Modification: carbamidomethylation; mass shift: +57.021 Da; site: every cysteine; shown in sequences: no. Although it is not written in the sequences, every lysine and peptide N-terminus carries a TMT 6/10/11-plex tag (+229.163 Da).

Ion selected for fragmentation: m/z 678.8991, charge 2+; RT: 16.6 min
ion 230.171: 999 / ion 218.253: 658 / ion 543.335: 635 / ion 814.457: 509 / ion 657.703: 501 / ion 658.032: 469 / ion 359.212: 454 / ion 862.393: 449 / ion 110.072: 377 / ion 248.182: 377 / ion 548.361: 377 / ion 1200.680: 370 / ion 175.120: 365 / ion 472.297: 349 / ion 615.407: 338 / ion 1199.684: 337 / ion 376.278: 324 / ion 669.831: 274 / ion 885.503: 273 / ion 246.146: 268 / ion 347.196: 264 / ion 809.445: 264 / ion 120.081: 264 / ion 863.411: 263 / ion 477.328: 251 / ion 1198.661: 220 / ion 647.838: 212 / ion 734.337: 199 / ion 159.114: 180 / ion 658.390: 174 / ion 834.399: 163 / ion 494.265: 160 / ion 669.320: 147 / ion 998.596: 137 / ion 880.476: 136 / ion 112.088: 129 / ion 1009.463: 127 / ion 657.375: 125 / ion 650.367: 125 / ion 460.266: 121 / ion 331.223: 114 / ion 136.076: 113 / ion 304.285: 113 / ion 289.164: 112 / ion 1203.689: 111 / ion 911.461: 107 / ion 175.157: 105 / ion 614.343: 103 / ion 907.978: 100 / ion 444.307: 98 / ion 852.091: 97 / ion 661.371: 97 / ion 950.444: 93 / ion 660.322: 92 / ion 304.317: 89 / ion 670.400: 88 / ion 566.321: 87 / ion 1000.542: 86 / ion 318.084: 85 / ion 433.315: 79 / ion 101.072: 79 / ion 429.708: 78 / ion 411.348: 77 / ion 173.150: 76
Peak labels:
110.072 → imm H
230.171 → intact tag
331.223 → a1
359.212 → b1
376.278 → y1
444.307 → a2
472.297 → b2
477.328 → y2
543.335 → b3
548.361 → y3
809.445 → b5
814.457 → y5
880.476 → b6
885.503 → y6
998.596 → y7
Suggested sequence: ELAHEATK
P(correct): 0.99
Other possibilities: none found
Modifications: only the fixed ones | Elemental formula: C54[13C]8H103N13[15N]2O18 | Precursor error: +1.6 ppm | Matched intensity: 36% | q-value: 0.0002 | Residues the ladder does not order: H4-E5

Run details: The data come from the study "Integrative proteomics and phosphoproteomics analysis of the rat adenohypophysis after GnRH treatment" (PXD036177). The sample was sourced from Rattus norvegicus. Sample details: material: adenohypophysis; multiplexed conditions: negative control and GnRH (gonadorelin) treated. Peptides were generated by digestion with trypsin. For these measurements the instrument was Q Exactive HF and fragmentation was done by HCD.